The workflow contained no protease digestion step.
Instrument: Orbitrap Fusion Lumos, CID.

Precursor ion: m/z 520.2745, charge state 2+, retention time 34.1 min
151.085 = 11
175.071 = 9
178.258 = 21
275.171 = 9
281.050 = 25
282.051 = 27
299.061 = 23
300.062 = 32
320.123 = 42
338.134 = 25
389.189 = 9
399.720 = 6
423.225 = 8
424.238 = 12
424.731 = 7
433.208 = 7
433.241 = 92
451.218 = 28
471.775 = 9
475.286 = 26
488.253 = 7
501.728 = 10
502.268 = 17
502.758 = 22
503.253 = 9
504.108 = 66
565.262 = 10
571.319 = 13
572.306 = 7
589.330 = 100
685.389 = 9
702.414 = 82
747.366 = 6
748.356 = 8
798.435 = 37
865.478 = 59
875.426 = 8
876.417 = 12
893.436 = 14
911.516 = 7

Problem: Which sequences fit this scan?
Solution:
1. SSYLNTVQK, 0.99

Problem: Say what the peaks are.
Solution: 589.330 is y5+, 433.241 is y7++, 702.414 is y6+, 865.478 is y7+, 320.123 is b3-H2O+, 451.218 is b4+, 475.286 is y4+, 338.134 is b3+, 893.436 is b8+, 571.319 is y5-H2O+, 876.417 is b8-NH3+, 424.238 is y7-H2O++, 565.262 is b5+, 275.171 is y2+, 175.071 is b2+, 685.389 is y6-NH3+, 423.225 is a4+, 875.426 is b8-H2O+, 748.356 is b7-NH3+, 424.731 is y7-NH3++, 572.306 is y5-NH3+, 433.208 is b4-H2O+, 747.366 is b7-H2O+

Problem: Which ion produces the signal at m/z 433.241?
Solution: m/z 433.241, ion y7++, the last 7 residues (YLNTVQK), charge 2+.